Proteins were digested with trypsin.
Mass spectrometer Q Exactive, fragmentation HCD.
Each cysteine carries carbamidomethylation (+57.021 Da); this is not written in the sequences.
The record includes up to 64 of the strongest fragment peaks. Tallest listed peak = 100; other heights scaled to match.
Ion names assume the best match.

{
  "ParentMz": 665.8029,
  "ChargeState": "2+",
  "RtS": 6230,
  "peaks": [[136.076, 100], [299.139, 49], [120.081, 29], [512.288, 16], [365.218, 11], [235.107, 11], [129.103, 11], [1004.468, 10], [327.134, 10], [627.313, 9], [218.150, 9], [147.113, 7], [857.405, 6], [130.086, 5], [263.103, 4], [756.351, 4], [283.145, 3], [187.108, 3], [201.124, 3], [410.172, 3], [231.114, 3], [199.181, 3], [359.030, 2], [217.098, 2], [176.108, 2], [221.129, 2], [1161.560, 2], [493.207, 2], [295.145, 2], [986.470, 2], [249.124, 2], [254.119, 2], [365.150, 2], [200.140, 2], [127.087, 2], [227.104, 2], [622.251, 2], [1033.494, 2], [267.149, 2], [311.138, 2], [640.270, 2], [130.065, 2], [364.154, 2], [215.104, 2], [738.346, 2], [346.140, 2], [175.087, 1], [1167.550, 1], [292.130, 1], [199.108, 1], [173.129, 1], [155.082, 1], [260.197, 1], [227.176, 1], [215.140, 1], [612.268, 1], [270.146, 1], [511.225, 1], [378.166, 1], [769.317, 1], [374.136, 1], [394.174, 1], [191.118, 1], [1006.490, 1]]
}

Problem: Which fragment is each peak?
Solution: 147.113 is y1, 218.150 is y2, 365.218 is y3, 512.288 is y4, 627.313 is y5, 756.351 is y6, 857.405 is y7, 1004.468 is y8, 327.134 is b2, 129.103 is y1-H2O, 130.086 is y1-NH3, 200.140 is y2-H2O, 201.124 is y2-NH3, 738.346 is y6-H2O, 986.470 is y8-H2O, 299.139 is a2, 221.129 is int. FT-CO, 231.114 is int. FT-H2O, 235.107 is int. N[+0.9840]F-CO, 249.124 is int. FT, 263.103 is int. N[+0.9840]F, 267.149 is int. FF-CO, 283.145 is int. YF-CO, 295.145 is int. FF, 311.138 is int. YF, 378.166 is int. FTE, 410.172 is int. N[+0.9840]FF, 120.081 is imm(F), 136.076 is imm(Y)

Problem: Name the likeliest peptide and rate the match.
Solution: YYFTEN[+0.9840]FFAK (secure, 99%)

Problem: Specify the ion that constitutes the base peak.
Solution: Peak m/z 136.076 -> imm(Y): the immonium ion of tyrosine.

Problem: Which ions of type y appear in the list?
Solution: y1, y2, y3, y4, y5, y6, y7 and y8.

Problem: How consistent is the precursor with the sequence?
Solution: The m/z calculates to 665.8032, so the error is -0.4 ppm.